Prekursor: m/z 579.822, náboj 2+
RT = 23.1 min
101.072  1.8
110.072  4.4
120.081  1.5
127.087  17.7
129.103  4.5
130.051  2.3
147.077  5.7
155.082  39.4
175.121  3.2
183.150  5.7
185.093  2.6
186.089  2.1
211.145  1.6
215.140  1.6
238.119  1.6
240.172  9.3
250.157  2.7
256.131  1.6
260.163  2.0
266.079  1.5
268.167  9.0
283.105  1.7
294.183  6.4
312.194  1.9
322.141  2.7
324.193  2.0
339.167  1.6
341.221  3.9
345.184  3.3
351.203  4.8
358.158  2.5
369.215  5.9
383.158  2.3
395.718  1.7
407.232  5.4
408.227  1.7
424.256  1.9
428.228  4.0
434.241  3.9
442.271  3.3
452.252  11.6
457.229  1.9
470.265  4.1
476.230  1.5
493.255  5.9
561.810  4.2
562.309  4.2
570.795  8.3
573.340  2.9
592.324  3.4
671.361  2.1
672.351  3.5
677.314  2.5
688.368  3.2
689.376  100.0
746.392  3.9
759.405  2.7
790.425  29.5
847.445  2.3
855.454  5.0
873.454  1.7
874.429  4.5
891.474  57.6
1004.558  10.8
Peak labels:
mz,ion
175.121,y_1
493.255,y_5
592.324,y_6
689.376,y_7
790.425,y_8
395.718,y_8(2+)
891.474,y_9
1004.558,y_10
155.082,b_2
268.167,b_3
369.215,b_4
470.265,b_5
476.230,y_5-NH3
672.351,y_7-NH3
250.157,b_3-H2O
351.203,b_4-H2O
452.252,b_5-H2O
127.087,a_2
240.172,a_3
341.221,a_4
442.271,a_5
183.150,internal-PI-CO
211.145,internal-PI
215.140,internal-IT
294.183,internal-PIT-H2O
312.194,internal-PIT
120.081,imm(F)
Interpretation: GPITTPVGGGFR 99%
Mods: none
Theoretical neutral mass: 1157.6193 Da
Share of listed intensity explained: 76%
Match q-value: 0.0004
Stretches of unproven order: G1-P2, G8-F11

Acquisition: The sample was obtained from Desulfofundulus sp. TPOSR. Sample details: strain: TPOSR (DSM 110707); genome: GCF_011393055.1; material: cells; treatment: methanol (20 mM) as electron donor; time: mid-exponential phase. Enzyme used for proteolysis: trypsin. Mass spectrometer: Orbitrap Exploris 480. Fragmentation method: HCD.